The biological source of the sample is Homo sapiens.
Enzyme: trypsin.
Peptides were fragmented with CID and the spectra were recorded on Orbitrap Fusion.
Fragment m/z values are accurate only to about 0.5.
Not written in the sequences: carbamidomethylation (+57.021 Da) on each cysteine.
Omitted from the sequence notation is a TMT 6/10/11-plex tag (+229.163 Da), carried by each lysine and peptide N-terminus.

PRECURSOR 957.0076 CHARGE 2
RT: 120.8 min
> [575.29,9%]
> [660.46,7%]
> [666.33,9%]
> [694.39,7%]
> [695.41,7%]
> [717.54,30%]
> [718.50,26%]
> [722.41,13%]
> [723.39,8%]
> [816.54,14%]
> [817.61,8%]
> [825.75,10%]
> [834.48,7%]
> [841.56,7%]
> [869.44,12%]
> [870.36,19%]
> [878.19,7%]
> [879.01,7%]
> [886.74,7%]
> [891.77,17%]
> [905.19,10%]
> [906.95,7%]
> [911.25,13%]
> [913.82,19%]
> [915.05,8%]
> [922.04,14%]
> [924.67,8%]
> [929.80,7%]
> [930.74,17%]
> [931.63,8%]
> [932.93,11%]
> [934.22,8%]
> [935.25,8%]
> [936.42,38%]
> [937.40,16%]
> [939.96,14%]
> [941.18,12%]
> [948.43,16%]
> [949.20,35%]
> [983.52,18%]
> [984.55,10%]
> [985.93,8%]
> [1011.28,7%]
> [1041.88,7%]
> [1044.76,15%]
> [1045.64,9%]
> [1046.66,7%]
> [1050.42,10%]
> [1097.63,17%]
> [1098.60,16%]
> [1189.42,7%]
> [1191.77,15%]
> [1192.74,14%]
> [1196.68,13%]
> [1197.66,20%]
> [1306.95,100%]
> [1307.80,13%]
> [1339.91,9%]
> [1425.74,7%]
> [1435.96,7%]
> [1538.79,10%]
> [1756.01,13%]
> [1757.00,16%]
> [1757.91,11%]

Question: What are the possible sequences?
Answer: ACNFFNNVGGNLK (very strong, 99%)

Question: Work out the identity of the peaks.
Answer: y(4) (660.46), y(5) (717.54), y(6) (816.54), y(7) (930.74), y(8) (1044.76), y(9) (1191.77), b(3) (575.29), b(4) (722.41), b(5) (869.44), b(6) (983.52), b(7) (1097.63), b(8) (1196.68), y(11)-NH3 (1435.96), a(4) (694.39), a(5) (841.56), b(4) iso1 (723.39), y(6) iso1 (817.61), y(7) iso1 (931.63), b(6) iso1 (984.55), y(8) iso1 (1045.64), y(9) iso1 (1192.74)

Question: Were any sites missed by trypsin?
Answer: Count: 0.

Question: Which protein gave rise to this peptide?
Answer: Nuclear receptor coactivator 4 (NCOA4, Q13772), residues 243 to 255.